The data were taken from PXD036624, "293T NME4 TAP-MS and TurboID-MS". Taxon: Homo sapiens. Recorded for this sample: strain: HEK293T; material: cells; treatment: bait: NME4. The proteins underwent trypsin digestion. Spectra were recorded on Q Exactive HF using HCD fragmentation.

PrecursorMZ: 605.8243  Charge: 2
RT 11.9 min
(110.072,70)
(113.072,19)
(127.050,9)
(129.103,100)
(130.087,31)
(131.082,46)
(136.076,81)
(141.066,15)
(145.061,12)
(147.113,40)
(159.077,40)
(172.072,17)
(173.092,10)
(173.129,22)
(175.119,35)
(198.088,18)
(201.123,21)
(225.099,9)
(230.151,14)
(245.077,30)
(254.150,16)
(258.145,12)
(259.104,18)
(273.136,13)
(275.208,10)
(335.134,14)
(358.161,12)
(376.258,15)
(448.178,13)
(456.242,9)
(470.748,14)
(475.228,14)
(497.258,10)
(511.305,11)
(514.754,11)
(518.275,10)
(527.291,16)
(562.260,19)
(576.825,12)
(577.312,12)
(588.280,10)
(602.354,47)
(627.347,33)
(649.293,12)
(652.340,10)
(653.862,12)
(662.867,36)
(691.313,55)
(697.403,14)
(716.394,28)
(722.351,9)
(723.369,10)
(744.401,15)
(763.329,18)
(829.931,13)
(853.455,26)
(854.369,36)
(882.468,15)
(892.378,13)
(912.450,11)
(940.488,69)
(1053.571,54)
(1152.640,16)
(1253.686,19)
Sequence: LSQEELHVQK 90%
Mods: none | Mass error: -1.1 ppm | Intensity explained: 22% | Bond coverage: 4 of 9 | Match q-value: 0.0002 | Taxon: Homo sapiens | Precursor neutral mass: 1209.634 Da
Annotation: y1 = 147.11 | y4 = 511.31 | y7 = 882.47 | b2 = 201.12 | y1-H2O = 129.10 | y1-NH3 = 130.09 | y2-NH3 = 258.15 | y8-NH3(2+) = 497.26 | a2 = 173.13 | immonium H = 110.07